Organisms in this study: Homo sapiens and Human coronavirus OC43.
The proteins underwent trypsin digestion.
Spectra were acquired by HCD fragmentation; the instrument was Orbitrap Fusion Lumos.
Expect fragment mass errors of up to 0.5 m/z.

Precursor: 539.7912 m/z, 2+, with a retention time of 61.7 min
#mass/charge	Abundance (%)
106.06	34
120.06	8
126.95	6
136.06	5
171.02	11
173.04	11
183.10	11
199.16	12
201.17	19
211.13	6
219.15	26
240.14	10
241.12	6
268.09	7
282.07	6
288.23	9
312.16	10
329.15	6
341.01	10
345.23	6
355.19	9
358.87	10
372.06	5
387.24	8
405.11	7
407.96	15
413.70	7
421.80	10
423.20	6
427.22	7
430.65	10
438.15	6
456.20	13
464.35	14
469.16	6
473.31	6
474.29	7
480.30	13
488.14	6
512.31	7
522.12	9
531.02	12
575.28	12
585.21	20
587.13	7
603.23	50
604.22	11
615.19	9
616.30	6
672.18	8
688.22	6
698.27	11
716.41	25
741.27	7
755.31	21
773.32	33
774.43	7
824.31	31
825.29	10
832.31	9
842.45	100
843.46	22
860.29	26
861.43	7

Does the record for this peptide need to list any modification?
The answer is no.

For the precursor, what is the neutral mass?
The m/z less the proton mass (1.00728), all multiplied by 2, is 1077.568 Da.

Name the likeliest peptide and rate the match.
TPIGSFLGSLS
ID confidence: 0.99

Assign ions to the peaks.
y1 (106.06) | y2 (219.15) | b2 (199.16) | b3 (312.16) | b5 (456.20) | b6 (603.23) | b7 (716.41) | b8 (773.32) | b9 (860.29) | y2-H2O (201.17) | y3-H2O (288.23) | y4-H2O (345.23) | b5-H2O (438.15) | b6-H2O (585.21) | b7-H2O (698.27) | b8-H2O (755.31) | b9-H2O (842.45) | a2 (171.02) | p-H2O 2+ (531.02) | imm F (120.06) | b6 M+1 (604.22) | b8 M+1 (774.43) | b9-H2O M+1 (843.46) | b9 M+1 (861.43)

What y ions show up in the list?
y1 and y2.

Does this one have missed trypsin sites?
Zero missed sites.